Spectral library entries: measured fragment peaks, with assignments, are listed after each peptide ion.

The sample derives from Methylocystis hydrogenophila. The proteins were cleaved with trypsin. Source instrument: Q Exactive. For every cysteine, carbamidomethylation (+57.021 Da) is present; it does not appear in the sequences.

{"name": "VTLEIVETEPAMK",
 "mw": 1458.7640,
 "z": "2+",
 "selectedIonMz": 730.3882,
 "mass": [102.06, 110.07, 120.08, 128.11, 129.10, 130.09, 136.08, 147.11, 159.09, 169.10, 173.13, 175.12, 183.11, 185.17, 187.14, 197.13, 201.12, 213.16, 215.14, 229.12, 243.13, 251.18, 269.19, 278.15, 296.20, 300.14, 312.16, 314.21, 326.17, 328.15, 330.17, 342.20, 344.18, 349.19, 356.22, 415.26, 425.24, 428.24, 439.26, 443.25, 446.24, 455.29, 457.27, 528.34, 538.32, 542.32, 554.29, 556.33, 557.27, 572.29, 575.29, 676.33, 681.37, 787.36, 805.38, 886.44, 904.44, 982.47, 999.51, 1017.53, 1128.56, 1146.57, 1259.66, 1360.70],
 "intensity": [3.0, 7.7, 13.2, 7.1, 5.8, 3.9, 4.2, 9.6, 4.1, 5.3, 23.4, 3.3, 22.8, 5.8, 14.0, 4.7, 31.5, 4.8, 30.2, 5.2, 44.8, 2.8, 2.6, 9.0, 49.2, 5.5, 3.6, 8.9, 3.4, 3.3, 2.5, 7.6, 28.5, 2.5, 13.4, 10.9, 10.7, 4.1, 3.0, 43.8, 91.2, 3.2, 13.6, 5.3, 7.2, 3.4, 3.7, 11.8, 5.9, 4.0, 8.9, 33.4, 6.5, 9.2, 57.8, 3.7, 100.0, 2.6, 2.8, 56.8, 6.1, 34.2, 18.0, 4.7],
 "ion": ["immonium E", "", "", "", "y(1)-H2O", "y(1)-NH3", "", "y(1)", "", "int PA", "a(2)", "", "b(2)-H2O", "int IV-CO", "int TL-CO", "int TL-H2O", "b(2)", "int IV", "int TL", "int VE", "int LE", "", "", "y(2)", "b(3)-H2O", "int PAM", "int VET-H2O", "b(3)", "int TLE-H2O", "int TEP", "int VET", "int EIV", "int TLE", "y(3)", "int LEI", "a(4)", "b(4)-H2O", "y(4)-H2O", "", "b(4)", "y(4)", "int LEIV", "int TLEI", "a(5)", "b(5)-H2O", "", "", "b(5)", "", "", "y(5)", "y(6)", "", "y(7)-H2O", "y(7)", "y(8)-H2O", "y(8)", "", "y(9)-H2O", "y(9)", "y(10)-H2O", "y(10)", "y(11)", "y(12)"]}
Confidence: 99%